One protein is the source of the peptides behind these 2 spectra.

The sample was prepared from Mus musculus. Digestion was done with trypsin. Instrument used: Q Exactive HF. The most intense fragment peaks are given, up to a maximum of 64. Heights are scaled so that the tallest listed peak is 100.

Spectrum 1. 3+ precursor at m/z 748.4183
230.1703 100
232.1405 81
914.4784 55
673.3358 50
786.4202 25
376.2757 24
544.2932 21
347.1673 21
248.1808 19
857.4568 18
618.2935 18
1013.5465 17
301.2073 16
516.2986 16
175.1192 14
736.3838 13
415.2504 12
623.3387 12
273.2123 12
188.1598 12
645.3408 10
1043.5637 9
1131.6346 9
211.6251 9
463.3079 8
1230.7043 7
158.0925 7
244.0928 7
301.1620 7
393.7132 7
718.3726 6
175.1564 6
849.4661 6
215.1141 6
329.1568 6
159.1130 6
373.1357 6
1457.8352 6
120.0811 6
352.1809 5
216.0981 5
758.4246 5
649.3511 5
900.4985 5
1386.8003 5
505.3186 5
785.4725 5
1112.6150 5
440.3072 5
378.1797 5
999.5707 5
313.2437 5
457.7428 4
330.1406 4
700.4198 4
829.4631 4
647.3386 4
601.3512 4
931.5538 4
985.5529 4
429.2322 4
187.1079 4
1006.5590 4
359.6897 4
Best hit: [+229.1629]-ANEELAGVVAEVQK[+229.1629]N[+0.9840]GR
Est. probability: 99%
Matched peaks: y1-NH3 158.09, y1 175.12, y2-NH3 215.11, internal-NE-CO 216.10, cleaved tag 230.17, y2 232.14, internal-NE 244.09, a1 273.21, b1 301.21, y3-H2O 329.16, y3-NH3 330.14, y3 347.17, internal-NEE 373.14, b2 415.25, a3 516.30, b3 544.29, internal-QK[+229.1629]N[+0.9840] 601.35, a4 645.34, b4 673.34, internal-VQK[+229.1629]N[+0.9840] 700.42, a5 758.42, b5 786.42, a6 829.46, b6 857.46, b7 914.48, y6 931.55, a8 985.55, b15++ 1006.56, b8 1013.55, y7-NH3 1043.56, b9 1112.62, y8 1131.63, y9 1230.70, y11 1386.80, y12 1457.84

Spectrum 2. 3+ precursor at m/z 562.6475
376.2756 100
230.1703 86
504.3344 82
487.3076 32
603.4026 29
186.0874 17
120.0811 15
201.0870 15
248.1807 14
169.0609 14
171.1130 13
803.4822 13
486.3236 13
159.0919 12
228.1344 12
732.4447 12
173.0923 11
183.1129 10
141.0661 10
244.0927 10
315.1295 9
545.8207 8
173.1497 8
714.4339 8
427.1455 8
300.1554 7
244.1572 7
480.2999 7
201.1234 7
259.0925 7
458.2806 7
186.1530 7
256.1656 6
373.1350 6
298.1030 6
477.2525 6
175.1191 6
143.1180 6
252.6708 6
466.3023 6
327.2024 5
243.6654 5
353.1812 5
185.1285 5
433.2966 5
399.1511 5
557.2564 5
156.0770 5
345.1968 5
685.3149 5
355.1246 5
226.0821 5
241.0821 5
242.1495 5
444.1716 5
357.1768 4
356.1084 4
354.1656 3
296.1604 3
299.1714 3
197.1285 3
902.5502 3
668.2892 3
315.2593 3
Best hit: ANEELAGVVAEVQK[+229.1629]
Est. probability: 99%
Matched peaks: internal-VA-CO 143.12, b2-NH3 169.06, internal-VA 171.11, internal-AE-CO 173.09, internal-LA 185.13, b2 186.09, internal-AE 201.09, internal-NE-H2O 226.08, internal-VQ 228.13, cleaved tag 230.17, internal-EE-H2O 241.08, internal-LAG 242.15, internal-NE 244.09, y2-NH3++ 244.16, y2++ 252.67, internal-GVV 256.17, internal-EE 259.09, b3-NH3 298.10, internal-VAE 300.16, b3 315.13, internal-AGVV 327.20, internal-NEE-H2O 355.12, internal-EVQ 357.18, internal-NEE 373.14, y1 376.28, b4-NH3 427.15, b4 444.17, y2-H2O 486.32, y2-NH3 487.31, y2 504.33, b5 557.26, y3 603.40, b7-NH3 668.29, b7 685.31, y4-H2O 714.43, y4 732.44, y5 803.48, y6 902.55

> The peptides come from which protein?
Arginase-1 (Arg1, Q61176).

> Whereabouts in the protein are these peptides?
ANEELAGVVAEVQK (76-89), ANEELAGVVAEVQKNGR (76-92).

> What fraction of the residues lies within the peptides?
5%, that is 17 of 323 residues.